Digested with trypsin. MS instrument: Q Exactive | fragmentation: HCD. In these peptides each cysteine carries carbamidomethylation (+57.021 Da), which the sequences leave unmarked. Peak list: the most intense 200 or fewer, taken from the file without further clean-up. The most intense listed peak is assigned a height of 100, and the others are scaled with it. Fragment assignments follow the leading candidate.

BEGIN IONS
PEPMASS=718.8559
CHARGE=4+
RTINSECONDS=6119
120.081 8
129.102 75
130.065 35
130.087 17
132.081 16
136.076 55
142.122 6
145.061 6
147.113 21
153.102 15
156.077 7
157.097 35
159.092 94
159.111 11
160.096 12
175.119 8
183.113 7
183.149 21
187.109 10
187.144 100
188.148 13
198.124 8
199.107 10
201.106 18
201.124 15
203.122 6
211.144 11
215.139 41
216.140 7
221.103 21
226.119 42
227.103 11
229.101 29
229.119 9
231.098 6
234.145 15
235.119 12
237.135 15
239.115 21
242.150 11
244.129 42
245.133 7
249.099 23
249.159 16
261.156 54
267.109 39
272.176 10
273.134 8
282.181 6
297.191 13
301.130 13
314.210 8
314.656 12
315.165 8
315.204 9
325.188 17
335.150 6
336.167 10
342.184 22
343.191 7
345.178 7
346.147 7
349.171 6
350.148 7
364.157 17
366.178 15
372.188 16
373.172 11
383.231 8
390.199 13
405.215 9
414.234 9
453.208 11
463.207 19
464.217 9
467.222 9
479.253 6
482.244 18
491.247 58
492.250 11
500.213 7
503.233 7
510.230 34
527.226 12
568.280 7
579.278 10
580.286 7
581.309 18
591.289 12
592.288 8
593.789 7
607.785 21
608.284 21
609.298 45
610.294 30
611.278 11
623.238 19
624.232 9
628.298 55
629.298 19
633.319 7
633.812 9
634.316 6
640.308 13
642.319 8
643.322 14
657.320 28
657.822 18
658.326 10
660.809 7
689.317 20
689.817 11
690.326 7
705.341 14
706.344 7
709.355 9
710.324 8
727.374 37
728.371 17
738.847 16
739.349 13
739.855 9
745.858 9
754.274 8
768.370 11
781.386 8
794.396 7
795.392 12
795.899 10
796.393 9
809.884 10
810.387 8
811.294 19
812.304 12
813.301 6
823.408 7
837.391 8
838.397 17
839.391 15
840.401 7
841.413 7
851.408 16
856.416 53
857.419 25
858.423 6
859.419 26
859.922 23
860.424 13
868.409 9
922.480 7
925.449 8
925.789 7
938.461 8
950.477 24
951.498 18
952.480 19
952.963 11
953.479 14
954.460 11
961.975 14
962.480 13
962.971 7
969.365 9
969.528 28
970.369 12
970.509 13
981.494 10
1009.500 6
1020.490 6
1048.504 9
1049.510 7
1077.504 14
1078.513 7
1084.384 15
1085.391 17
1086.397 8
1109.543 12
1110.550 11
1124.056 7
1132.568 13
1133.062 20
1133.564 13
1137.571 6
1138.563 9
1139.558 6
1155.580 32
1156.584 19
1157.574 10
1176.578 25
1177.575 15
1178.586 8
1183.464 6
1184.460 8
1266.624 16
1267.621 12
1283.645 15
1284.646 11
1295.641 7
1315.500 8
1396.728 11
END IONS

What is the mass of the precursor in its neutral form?
2871.394 Da; that is (m/z − 1.00728) times 4.

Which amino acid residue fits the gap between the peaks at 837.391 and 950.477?
The spacing comes out at 113.086. That corresponds to leucine or isoleucine (L/I), residue mass 113.084.

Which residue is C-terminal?
Lysine, written K.

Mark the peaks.
129.10 a2, 130.09 y1-NH3, 136.08 immonium Y, 145.06 internal GS, 147.11 y1, 157.10 b2, 159.09 immonium W, 159.11 internal SV-CO, 160.10 immonium W iso1, 183.15 internal LP-CO, 187.11 internal SV, 199.11 internal PE-CO, 201.11 internal PM-CO, 201.12 internal VE-CO, 211.14 internal LP, 221.10 internal HT-H2O, 226.12 b3-H2O, 227.10 internal PE, 229.10 internal PM, 229.12 internal VE, 231.10 internal TE, 235.12 internal HP, 237.14 internal VH, 239.12 internal HT, 242.15 internal IQ, 244.13 b3, 245.13 internal ML, 249.10 internal EH-H2O, 261.16 y2, 267.11 internal EH, 273.13 internal HY-CO, 301.13 internal HY, 314.66 y5++, 325.19 b4-H2O, 342.18 internal PML, 366.18 internal VEH, 372.19 y3-H2O, 373.17 y3-NH3, 390.20 y3, 405.22 internal YIQ, 453.21 internal SVEH, 467.22 internal EVHT, 491.25 y4, 492.25 y4 iso1, 527.23 internal PEHY, 568.28 internal PMLPE, 581.31 a6, 591.29 b6-H2O, 592.29 b6-H2O iso1, 609.30 b6, 611.28 y5-NH3, 633.32 y10-H2O++, 633.81 y10-NH3++, 634.32 y10-NH3++ iso1, 640.31 internal PEHYI, 642.32 y10++, 657.32 b12++, 657.82 b12++ iso1, 658.33 b12++ iso2, 705.34 internal PMLPEH, 706.34 internal PMLPEH iso1, 727.37 y6, 728.37 y6 iso1, 738.85 b13++, 739.35 b13++ iso1, 739.86 b13++ iso2, 768.37 internal PEHYIQ, 795.39 b14++, 795.90 b14++ iso1, 796.39 b14++ iso2, 837.39 b8, 856.42 y7, 857.42 y7 iso1, 858.42 y7 iso2, 859.42 b15++, 859.92 b15++ iso1, 860.42 b15++ iso2, 922.48 a9, 950.48 b9, 951.50 y8-H2O, 952.96 y15-H2O++, 961.98 y15++, 962.48 y15++ iso1, 1124.06 y18-NH3++, 1132.57 y18++, 1133.06 y18++ iso1, 1133.56 y18++ iso2, 1137.57 y9-H2O, 1138.56 y9-NH3, 1139.56 y9-NH3 iso1, 1155.58 y9, 1156.58 y9 iso1, 1176.58 b11, 1177.58 b11 iso1, 1178.59 b11 iso2, 1266.62 y10-NH3, 1267.62 y10-NH3 iso1, 1283.65 y10, 1284.65 y10 iso1, 1396.73 y11

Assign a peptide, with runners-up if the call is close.
VGSVEHPMLPEHYIQWIEVHTENK (99%)

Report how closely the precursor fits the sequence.
That is an error of -2.4 ppm, since the calculated m/z is 718.8576.

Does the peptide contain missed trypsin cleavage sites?
Missed cleavages: none.